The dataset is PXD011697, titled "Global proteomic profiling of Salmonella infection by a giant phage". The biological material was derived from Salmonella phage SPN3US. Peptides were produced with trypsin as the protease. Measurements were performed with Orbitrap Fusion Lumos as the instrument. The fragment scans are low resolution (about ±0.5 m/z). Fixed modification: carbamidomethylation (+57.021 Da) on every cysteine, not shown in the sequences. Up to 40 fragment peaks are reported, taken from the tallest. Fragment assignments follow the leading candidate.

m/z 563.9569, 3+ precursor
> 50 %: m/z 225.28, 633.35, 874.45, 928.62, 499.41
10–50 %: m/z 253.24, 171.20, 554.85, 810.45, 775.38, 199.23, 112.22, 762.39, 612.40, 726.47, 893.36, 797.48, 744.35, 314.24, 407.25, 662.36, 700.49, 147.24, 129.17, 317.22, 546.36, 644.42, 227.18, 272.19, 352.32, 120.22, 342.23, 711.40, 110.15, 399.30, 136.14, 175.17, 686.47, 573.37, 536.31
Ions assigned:
| m/z | ion |
|---|---|
| 147.24 | y1+ +K |
| 407.25 | y3+ +ME |
| 536.31 | y4+ +E |
| 633.35 | y5+ +P |
| 317.22 | y5++ |
| 762.39 | y6+ +E |
| 893.36 | y7+ +M |
| 499.41 | b5+ |
| 612.40 | b6+ +I |
| 726.47 | b7+ +N |
| 797.48 | b8+ +A |
| 399.30 | b8++ |
| 928.62 | b9+ +M |
| 129.17 | y1-H2O+ |
| 744.35 | y6-H2O+ |
Rank 1: KAVSLINAMEPEMEK, probability 99%
Chemical formula: C72H124N18O24S2 | Calculated mass: 1688.8477 Da | Explained intensity: 38% | Cleavages seen: 9 of 14 | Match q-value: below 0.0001 | Order not shown by the fragments: K1-L5, M13-E14